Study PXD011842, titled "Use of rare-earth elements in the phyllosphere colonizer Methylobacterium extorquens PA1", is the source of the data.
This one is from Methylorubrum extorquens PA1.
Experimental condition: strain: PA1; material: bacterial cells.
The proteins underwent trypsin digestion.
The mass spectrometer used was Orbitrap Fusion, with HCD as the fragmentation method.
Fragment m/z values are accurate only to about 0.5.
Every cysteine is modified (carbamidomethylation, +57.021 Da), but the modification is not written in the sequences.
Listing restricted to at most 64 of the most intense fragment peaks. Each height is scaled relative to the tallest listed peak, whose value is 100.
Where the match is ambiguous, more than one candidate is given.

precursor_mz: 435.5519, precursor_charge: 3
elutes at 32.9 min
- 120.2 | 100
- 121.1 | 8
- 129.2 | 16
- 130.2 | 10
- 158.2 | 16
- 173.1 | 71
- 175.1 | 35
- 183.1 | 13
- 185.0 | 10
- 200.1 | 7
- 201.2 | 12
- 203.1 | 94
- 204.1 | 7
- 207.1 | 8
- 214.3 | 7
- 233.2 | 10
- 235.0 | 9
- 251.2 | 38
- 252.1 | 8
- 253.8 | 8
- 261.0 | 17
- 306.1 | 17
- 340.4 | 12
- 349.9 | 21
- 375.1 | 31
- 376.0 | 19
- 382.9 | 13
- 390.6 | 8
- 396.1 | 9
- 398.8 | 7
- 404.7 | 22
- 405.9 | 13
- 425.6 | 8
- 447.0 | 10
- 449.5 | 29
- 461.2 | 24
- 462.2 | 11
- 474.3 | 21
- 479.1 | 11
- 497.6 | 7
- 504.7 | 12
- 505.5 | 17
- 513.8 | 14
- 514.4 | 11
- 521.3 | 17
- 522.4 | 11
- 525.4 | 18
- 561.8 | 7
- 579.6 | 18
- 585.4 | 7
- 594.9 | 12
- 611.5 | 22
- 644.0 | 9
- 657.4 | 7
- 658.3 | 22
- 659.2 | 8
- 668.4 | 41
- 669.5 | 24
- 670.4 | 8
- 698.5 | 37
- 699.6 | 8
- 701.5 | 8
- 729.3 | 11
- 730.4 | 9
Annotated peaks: 175.1: y(1), 375.1: y(3), 474.3: y(4), 611.5: y(5), 698.5: y(6), 349.9: y(6) 2+, 449.5: y(8) 2+, 513.8: y(9) 2+, 579.6: y(10) 2+, 479.1: b(4), 261.0: b(2)-H2O, 461.2: b(4)-H2O, 251.2: a(2), 120.2: F immonium, 699.6: y(6) isotope
ID: FMEAQSHVSLR
Est. probability: 0.99
Calculated mass: 1303.6343 Da
Mass error: -0.3 ppm
Intensity explained: 37%
From protein: Ribosomal protein uS12 methylthiotransferase RimO (rimO, A9W8D2)
Precursor neutral mass: 1303.634 Da
Stretches of unproven order: S9-L10